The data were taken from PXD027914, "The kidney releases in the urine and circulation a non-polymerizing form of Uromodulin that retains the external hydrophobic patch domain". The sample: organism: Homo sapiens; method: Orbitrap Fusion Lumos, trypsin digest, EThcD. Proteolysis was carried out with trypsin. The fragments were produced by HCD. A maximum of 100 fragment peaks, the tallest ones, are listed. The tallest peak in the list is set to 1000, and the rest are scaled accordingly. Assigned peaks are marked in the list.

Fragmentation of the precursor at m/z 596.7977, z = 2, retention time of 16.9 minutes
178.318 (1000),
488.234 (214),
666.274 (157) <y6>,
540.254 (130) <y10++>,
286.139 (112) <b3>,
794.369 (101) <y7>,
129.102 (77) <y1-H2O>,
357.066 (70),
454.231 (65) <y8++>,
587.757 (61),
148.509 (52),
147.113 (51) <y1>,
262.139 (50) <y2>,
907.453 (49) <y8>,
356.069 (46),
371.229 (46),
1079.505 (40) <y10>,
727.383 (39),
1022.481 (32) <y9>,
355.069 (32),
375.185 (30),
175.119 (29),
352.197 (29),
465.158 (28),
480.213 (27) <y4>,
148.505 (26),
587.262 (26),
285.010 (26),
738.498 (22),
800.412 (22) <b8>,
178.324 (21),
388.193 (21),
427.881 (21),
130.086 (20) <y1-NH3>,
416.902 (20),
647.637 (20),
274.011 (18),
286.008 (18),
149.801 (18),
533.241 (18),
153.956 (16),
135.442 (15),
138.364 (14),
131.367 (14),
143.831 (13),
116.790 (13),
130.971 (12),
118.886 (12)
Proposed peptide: IGDIKGESMDK (99%)
Elemental formula: C49H85N13O19S | Precursor error: +0.3 ppm | Share of listed intensity explained: 31% | Cleavages seen: 9 of 10 | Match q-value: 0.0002 | Precursor neutral mass: 1191.581 Da | Order not fixed by the main ion series: G6-E7